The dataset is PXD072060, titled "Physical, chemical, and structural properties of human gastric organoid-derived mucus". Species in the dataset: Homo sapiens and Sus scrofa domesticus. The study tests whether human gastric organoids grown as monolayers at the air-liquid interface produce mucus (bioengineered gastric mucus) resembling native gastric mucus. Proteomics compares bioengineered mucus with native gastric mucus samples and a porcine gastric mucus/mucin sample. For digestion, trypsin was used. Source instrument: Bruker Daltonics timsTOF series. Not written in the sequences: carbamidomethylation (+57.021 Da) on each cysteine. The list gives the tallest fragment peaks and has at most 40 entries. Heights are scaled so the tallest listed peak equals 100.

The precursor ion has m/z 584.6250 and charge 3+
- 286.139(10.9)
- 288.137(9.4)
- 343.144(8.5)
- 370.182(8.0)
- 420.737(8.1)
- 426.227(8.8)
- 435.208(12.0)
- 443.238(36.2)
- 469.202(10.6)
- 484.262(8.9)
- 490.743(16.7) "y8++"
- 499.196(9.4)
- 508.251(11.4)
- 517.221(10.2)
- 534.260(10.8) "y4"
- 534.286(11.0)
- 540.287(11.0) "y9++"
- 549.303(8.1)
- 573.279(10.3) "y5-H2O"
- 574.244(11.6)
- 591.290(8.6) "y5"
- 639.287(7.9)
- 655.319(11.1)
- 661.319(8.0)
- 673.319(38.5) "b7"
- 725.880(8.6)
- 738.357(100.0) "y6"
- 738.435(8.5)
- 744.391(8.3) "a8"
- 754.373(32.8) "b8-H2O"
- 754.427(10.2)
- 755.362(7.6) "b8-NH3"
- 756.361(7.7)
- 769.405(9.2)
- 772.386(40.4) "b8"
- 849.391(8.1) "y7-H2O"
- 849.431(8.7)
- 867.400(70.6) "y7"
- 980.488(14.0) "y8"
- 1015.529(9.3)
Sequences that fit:
1. SQSVVGDVLEFGNSWK | 90%
Mods: none
Intensity explained: 58%
Backbone bonds with an ion: 6 of 15
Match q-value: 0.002
Observed mass: 1750.853 Da